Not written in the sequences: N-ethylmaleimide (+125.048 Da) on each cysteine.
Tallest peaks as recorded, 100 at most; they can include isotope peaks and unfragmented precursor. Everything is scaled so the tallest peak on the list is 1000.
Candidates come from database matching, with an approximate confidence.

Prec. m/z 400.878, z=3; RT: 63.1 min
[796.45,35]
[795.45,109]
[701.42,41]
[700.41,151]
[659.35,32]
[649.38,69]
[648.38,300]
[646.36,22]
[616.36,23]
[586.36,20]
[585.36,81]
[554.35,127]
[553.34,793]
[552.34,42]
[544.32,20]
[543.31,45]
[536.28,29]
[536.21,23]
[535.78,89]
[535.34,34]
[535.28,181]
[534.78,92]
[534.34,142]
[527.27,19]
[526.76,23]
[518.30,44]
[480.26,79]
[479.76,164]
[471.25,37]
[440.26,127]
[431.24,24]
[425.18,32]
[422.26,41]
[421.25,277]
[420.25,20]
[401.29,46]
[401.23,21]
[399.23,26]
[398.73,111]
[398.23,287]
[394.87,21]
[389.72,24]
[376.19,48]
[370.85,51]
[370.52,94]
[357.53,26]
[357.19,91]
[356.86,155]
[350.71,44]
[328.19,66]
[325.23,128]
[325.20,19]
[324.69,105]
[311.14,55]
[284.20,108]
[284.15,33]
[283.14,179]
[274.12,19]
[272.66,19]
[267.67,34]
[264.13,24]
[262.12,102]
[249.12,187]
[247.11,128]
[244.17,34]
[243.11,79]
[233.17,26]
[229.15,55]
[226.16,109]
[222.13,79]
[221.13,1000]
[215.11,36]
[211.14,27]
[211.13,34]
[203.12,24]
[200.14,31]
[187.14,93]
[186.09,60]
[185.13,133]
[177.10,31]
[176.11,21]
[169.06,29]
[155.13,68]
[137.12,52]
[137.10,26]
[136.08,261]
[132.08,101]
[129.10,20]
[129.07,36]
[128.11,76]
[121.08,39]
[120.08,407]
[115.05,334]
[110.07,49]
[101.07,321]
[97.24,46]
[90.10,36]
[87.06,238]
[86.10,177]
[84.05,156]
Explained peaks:
185.13,y1 +R(+10)
284.20,y2 +V
421.25,y3 +H
211.13,y3++
534.34,y4 +I
267.67,y4++
648.38,y5 +N
324.69,y5++
795.45,y6 +F
398.23,y6++
479.76,y7++ +Y
115.05,b2 +GG
243.11,b3 +Q
389.72,y6-NH3++
471.25,y7-NH3++
535.28,y8-NH3++
536.21,b5-NH3
87.06,a2
215.11,a3
394.87,prec-H2O+++
425.18,internal-YFN
84.05,Imm-Q-NH3
86.10,Imm-L/I
101.07,Imm-Q
110.07,Imm-H
120.08,Imm-F
136.08,Imm-Y
121.08,Imm-F iso1
325.20,y5++ iso1
398.73,y6++ iso1
422.26,y3 iso1
480.26,y7++ iso1
535.34,y4 iso1
535.78,y8-NH3++ iso1
536.28,y8-NH3++ iso2
649.38,y5 iso1
796.45,y6 iso1
Proposed peptide: GGQYFNIHVR(+10), 99%
Monoisotopic mass: 1199.6075 Da
Explained intensity: 46%
Protein: Sphingosine-1-phosphate lyase (Sply, Q9V7Y2)
Protein positions: 237-246
Organism: Drosophila melanogaster
Measured neutral mass: 1199.612 Da

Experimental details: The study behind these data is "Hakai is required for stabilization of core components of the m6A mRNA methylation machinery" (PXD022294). This one is from Drosophila melanogaster. The sample: strain: S2R+; material: cells; silac mix: Hakai knockdown (heavy) vs lacZ control knockdown (light), forward. Digestion was done with trypsin. The measurements used Q Exactive Plus as the mass spectrometer and HCD for fragmentation.